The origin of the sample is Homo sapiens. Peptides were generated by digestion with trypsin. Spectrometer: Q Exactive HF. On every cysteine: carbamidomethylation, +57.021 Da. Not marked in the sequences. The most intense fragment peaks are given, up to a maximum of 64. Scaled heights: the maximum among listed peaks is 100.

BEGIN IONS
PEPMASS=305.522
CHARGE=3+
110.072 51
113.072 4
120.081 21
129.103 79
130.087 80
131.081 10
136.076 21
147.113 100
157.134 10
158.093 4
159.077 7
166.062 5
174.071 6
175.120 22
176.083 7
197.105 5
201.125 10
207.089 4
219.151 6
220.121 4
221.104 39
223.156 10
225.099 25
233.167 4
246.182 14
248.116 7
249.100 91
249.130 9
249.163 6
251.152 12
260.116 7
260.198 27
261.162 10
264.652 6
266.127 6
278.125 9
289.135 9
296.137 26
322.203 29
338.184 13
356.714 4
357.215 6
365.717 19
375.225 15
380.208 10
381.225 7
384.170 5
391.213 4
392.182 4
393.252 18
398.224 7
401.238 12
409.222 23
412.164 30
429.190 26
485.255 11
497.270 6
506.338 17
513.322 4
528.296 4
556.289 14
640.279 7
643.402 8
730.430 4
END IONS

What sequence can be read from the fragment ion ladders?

Precursor m/z 305.522 at 3+ works out to 913.544 Da neutral mass.

y ladder, read from the C-terminal end, beginning with water plus a proton (19.018):
y1 147.113: +128.095 = K
y2 246.182: +99.069 = V
y3 393.252: +147.070 = F
y4 506.338: +113.086 = L/I
y5 643.402: +137.064 = H
y6 730.430: +87.028 = S
The whole peptide (MH+) lies 184.12 above the last y ion, matching a mass that would fit A + L/I

So far the sequence reads [184.12]SHLFVK, with masses in place of the unread parts. L stands for leucine or isoleucine, which have the same mass.

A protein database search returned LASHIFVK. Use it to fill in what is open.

Gap 184.12 -> LA (184.121)
Whole peptide: calculated 913.539 Da, measured 913.544.

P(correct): 99%
Fragment assignments: 147.113: y1, 246.182: y2, 393.252: y3, 506.338: y4, 643.402: y5, 322.203: y5^2, 730.430: y6, 365.717: y6^2, 401.238: y7^2, 409.222: b4, 129.103: y1-18, 130.087: y1-17, 356.714: y6-18^2, 391.213: b4-18, 157.134: a2, 381.225: a4, 278.125: ASH-18 internal, 296.137: ASH internal, 338.184: SHI internal, 398.224: HIF internal, 485.255: SHIF internal, 110.072: imm. H, 120.081: imm. F